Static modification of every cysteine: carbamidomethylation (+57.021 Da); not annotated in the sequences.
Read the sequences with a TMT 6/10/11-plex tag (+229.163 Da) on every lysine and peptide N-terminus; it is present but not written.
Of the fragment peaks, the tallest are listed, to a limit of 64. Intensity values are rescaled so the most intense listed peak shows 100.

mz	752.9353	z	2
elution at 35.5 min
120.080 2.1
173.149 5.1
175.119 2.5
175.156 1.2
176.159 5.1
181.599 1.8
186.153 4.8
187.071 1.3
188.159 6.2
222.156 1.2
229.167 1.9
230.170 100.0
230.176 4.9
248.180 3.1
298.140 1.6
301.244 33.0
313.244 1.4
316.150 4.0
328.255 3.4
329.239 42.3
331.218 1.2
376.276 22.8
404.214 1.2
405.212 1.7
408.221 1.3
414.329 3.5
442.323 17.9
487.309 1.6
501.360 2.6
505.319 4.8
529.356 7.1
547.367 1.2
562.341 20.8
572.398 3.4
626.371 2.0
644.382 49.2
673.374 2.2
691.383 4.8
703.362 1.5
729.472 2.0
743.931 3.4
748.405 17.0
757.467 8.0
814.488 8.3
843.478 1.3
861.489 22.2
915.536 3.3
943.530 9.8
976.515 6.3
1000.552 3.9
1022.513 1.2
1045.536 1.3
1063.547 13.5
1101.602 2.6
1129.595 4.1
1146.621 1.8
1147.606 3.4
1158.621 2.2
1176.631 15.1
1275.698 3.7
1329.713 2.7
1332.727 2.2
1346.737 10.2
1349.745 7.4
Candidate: VLSDLGEGEK - very high
Matched intensity: 83%
Bond coverage: 9 of 9
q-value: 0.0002
Order taken from the database: none
Ion assignments: 230.170: tag ion | 644.382: b4 | 329.239: b1 | 301.244: a1 | 376.276: y1 | 861.489: y6 | 562.341: y3 | 442.323: b2 | 748.405: y5 | 1176.631: y9 | 1063.547: y8 | 943.530: b7 | 814.488: b6 | 757.467: b5 | 529.356: b3 | 976.515: y7 | 505.319: y2 | 691.383: y4 | 1129.595: b9 | 316.150: internal-LSD | 1000.552: b8 | 414.329: a2 | 743.931: precursor-H2O++ | 915.536: a7 | 501.360: a3 | 1101.602: a9 | 1158.621: y9-H2O | 673.374: y4-H2O | 729.472: a5 | 626.371: b4-H2O | 298.140: internal-LSD-H2O | 487.309: y2-H2O | 843.478: y6-H2O | 1045.536: y8-H2O | 187.071: internal-GE

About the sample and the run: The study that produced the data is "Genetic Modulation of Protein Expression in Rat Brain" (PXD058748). Organism of origin: Rattus norvegicus. Sample details: material: whole brain. Protease for the digest: trypsin. Fragmentation by HCD; spectra measured on Orbitrap Fusion.